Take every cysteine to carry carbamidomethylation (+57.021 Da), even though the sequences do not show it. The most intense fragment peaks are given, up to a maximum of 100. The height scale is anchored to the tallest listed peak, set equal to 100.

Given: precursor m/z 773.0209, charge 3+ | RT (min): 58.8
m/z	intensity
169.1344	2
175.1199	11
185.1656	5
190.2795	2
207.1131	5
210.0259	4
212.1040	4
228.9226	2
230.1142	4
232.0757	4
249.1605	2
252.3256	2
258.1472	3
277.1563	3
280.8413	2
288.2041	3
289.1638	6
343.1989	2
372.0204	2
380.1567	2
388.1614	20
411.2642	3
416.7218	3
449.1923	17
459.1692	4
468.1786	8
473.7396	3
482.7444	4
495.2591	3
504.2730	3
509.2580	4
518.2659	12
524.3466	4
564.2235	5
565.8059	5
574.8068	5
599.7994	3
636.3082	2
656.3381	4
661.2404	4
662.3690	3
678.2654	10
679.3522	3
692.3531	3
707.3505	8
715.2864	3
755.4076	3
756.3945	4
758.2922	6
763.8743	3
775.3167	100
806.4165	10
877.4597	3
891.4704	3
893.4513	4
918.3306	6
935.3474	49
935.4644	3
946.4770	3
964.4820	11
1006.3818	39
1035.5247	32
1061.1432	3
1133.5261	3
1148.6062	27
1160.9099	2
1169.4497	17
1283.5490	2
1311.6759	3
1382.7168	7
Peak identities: y1 +R at 175.1199; y3 +GG at 289.1638; y4 +C at 449.1923; y5 +D at 564.2235; y6 +N at 678.2654; y7 +P at 775.3167; y7^2 at 388.1614; y8 +C at 935.3474; y8^2 at 468.1786; y9 +A at 1006.3818; y10 +Y at 1169.4497; b7 at 636.3082; b8 +A at 707.3505; b9 +V at 806.4165; b10 +S at 893.4513; b11 +A at 964.4820; b11^2 at 482.7444; b12 +A at 1035.5247; b12^2 at 518.2659; b13 +L at 1148.6062; b13^2 at 574.8068; b14 +Y at 1311.6759; b14^2 at 656.3381; b15 +A at 1382.7168; y6-17 at 661.2404; y7-17 at 758.2922; y8-17 at 918.3306; y8-18^2 at 459.1692; b11-18 at 946.4770; b11-18^2 at 473.7396; b12-18^2 at 509.2580; b13-18^2 at 565.8059; a8 at 679.3522; int PN at 212.1040; int SAA at 230.1142; int AC at 232.0757; int LY-28 at 249.1605; int AVS at 258.1472; int LY at 277.1563; int SAAL at 343.1989
First choice: GSGPVTHAVSAALYACPNDCGGR - 99%
Chemical formula: C95H149N31O33S2; Calculated mass: 2316.0375 Da; Explained intensity: 84%; Precursor neutral mass: 2316.041 Da; Residues whose order the peaks leave open: G1-H7

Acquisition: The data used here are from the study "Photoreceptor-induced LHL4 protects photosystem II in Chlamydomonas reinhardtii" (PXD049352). The sample was obtained from Chlamydomonas reinhardtii. Proteins were cut into peptides with trypsin. Acquisition was done on Orbitrap Exploris 480.